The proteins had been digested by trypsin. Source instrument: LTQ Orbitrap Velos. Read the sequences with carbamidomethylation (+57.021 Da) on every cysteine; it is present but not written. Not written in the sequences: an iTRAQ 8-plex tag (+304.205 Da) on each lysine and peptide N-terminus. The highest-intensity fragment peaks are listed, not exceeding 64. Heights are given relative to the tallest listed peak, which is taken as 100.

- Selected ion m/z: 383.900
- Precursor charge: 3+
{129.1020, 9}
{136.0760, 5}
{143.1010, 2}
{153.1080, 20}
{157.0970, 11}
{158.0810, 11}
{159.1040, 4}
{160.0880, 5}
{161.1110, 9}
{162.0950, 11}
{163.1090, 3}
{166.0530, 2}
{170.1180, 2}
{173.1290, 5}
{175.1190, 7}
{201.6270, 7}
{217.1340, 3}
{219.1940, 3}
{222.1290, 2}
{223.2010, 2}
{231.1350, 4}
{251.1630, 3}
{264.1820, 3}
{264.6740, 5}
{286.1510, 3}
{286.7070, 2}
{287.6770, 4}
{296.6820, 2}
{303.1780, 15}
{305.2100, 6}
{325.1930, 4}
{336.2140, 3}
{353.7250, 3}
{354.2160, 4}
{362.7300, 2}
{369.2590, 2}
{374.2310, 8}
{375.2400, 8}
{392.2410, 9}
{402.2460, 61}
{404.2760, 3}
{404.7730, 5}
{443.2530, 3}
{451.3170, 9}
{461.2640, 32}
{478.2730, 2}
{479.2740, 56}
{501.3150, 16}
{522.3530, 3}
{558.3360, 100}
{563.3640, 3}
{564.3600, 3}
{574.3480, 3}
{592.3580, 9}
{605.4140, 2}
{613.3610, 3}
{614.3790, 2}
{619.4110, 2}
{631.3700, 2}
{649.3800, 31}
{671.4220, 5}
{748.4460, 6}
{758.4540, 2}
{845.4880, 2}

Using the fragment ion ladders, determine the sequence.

From precursor m/z 383.900 and charge 3+, the neutral mass comes to 1148.678 Da.

We read the y series from the C-terminus, starting from water plus a proton (19.018):
y1 175.1190: +156.1012 = R
y2 303.1780: +128.0590 = Q
y3 402.2460: +99.0680 = V
y4 501.3150: +99.0690 = V
y5 558.3360: +57.0210 = G
y6 671.4220: +113.0860 = L/I
y7 758.4540: +87.0320 = S
What remains between the final y ion and the whole peptide (MH+)? 391.23 = S with the terminal +304.21

Stepping through the b ions from the N-terminus, beginning from a proton (1.007):
b1 392.2410: +391.2337 = S with the terminal +304.21
b2 479.2740: +87.0330 = S
b3 592.3580: +113.0840 = L/I
b4 649.3800: +57.0220 = G
b5 748.4460: +99.0660 = V
Subtract the last b ion from the whole peptide (MH+, less water): 383.23 = an unread stretch

The match is the peptide SSLGVVQR. Its calculated mass is 1148.682 Da. Telling L from I takes more than these masses.

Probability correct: 99%
Fragment matches: y1 +R = 175.1190, y2 +Q = 303.1780, y3 +V = 402.2460, y3++ = 201.6270, y4 +V = 501.3150, y4++ = 251.1630, y5 +G = 558.3360, y6 +L = 671.4220, y6++ = 336.2140, y7 +S = 758.4540, b1 +S = 392.2410, b2 +S = 479.2740, b3 +L = 592.3580, b4 +G = 649.3800, b5 +V = 748.4460, y2-NH3 = 286.1510, b2-H2O = 461.2640, b3-H2O = 574.3480, b4-H2O = 631.3700, a3 = 564.3600, internal-GV-CO = 129.1020, internal-GV = 157.0970, tag ion = 305.2100